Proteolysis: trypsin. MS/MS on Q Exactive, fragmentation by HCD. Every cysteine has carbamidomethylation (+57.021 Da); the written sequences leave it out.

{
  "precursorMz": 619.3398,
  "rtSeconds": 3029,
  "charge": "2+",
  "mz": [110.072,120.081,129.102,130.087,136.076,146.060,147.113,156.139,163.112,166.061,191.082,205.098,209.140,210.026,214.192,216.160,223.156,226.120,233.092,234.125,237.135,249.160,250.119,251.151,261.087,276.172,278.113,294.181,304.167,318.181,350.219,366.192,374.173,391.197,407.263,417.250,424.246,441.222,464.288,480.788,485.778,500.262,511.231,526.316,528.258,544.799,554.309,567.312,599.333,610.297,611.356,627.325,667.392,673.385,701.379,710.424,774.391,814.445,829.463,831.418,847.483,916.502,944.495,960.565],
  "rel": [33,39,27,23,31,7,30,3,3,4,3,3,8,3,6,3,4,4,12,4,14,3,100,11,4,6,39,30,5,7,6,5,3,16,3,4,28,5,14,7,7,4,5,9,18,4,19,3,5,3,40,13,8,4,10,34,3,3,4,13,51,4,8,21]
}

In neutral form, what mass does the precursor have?
1236.665 Da = 2 × (m/z − 1.00728).

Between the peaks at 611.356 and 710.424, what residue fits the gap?
A gap of 99.068 fits valine (V), residue mass 99.068.

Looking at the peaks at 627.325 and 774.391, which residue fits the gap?
Delta = 147.066; match: phenylalanine (F) (residue mass 147.068).

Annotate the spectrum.
m/z 147.113: y1 +K
m/z 294.181: y2 +F
m/z 407.263: y3 +L
m/z 464.288: y4 +G
m/z 611.356: y5 +F
m/z 710.424: y6 +V
m/z 847.483: y7 +H
m/z 424.246: y7²⁺
m/z 960.565: y8 +I
m/z 480.788: y8²⁺
m/z 278.113: b2 +NY
m/z 391.197: b3 +I
m/z 528.258: b4 +H
m/z 627.325: b5 +V
m/z 774.391: b6 +F
m/z 831.418: b7 +G
m/z 944.495: b8 +L
m/z 129.102: y1-H2O
m/z 130.087: y1-NH3
m/z 276.172: y2-H2O
m/z 261.087: b2-NH3
m/z 374.173: b3-NH3
m/z 511.231: b4-NH3
m/z 610.297: b5-NH3
m/z 250.119: a2
m/z 500.262: a4
m/z 599.333: a5
m/z 916.502: a8
m/z 205.098: internal-FG
m/z 209.140: internal-HV-CO
m/z 223.156: internal-IH-CO
m/z 237.135: internal-HV
m/z 251.151: internal-IH
m/z 304.167: internal-VFG
m/z 318.181: internal-FGL
m/z 350.219: internal-IHV
m/z 417.250: internal-VFGL
m/z 441.222: internal-HVFG
m/z 110.072: Imm-H
m/z 120.081: Imm-F
m/z 136.076: Imm-Y

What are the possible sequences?
1. NYIHVFGLFK (prob. 0.99)

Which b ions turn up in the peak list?
b2, b3, b4, b5, b6, b7 and b8.